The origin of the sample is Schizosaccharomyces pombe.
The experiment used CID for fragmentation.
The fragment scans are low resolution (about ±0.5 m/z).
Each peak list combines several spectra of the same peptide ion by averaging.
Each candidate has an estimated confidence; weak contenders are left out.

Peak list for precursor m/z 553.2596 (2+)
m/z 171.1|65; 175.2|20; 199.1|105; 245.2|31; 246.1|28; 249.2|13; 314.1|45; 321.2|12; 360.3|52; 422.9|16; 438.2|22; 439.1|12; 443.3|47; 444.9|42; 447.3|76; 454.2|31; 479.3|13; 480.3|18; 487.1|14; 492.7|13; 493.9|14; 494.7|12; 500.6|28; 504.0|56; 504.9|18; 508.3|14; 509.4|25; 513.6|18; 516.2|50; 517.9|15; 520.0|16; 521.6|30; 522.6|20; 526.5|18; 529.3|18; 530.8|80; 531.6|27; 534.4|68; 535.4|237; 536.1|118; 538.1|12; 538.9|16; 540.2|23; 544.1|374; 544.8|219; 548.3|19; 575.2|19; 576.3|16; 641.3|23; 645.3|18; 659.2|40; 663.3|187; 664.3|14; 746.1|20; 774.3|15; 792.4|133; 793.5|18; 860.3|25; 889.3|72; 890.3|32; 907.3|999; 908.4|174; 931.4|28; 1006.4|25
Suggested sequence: VVDEDTSNAR
Estimated probability: 99%
Modified residues: none
Theoretical neutral mass: 1104.5047 Da
Backbone bonds with an ion: 8 of 9
Residues whose order the peaks leave open: D5-T6
Identified fragments:
m/z 171.1|65 a2; 175.2|20 y1; 199.1|105 b2; 245.2|31 unassigned; 246.1|28 unassigned; 249.2|13 unassigned; 314.1|45 b3; 321.2|12 unassigned; 360.3|52 y3; 422.9|16 unassigned; 438.2|22 unassigned; 439.1|12 unassigned; 443.3|47 b4; 444.9|42 unassigned; 447.3|76 y4; 454.2|31 y8²⁺; 479.3|13 unassigned; 480.3|18 unassigned; 487.1|14 unassigned; 492.7|13 unassigned; 493.9|14 unassigned; 494.7|12 unassigned; 500.6|28 unassigned; 504.0|56 y9²⁺; 504.9|18 unassigned; 508.3|14 unassigned; 509.4|25 unassigned; 513.6|18 unassigned; 516.2|50 unassigned; 517.9|15 unassigned; 520.0|16 unassigned; 521.6|30 unassigned; 522.6|20 unassigned; 526.5|18 unassigned; 529.3|18 unassigned; 530.8|80 unassigned; 531.6|27 unassigned; 534.4|68 unassigned; 535.4|237 unassigned; 536.1|118 unassigned; 538.1|12 unassigned; 538.9|16 unassigned; 540.2|23 b5-H2O; 544.1|374 prec-H2O²⁺; 544.8|219 unassigned; 548.3|19 unassigned; 575.2|19 unassigned; 576.3|16 unassigned; 641.3|23 b6-H2O; 645.3|18 unassigned; 659.2|40 b6; 663.3|187 y6; 664.3|14 y6+i; 746.1|20 unassigned; 774.3|15 unassigned; 792.4|133 y7; 793.5|18 y7+i; 860.3|25 b8; 889.3|72 y8-H2O; 890.3|32 unassigned; 907.3|999 y8; 908.4|174 y8+i; 931.4|28 b9; 1006.4|25 y9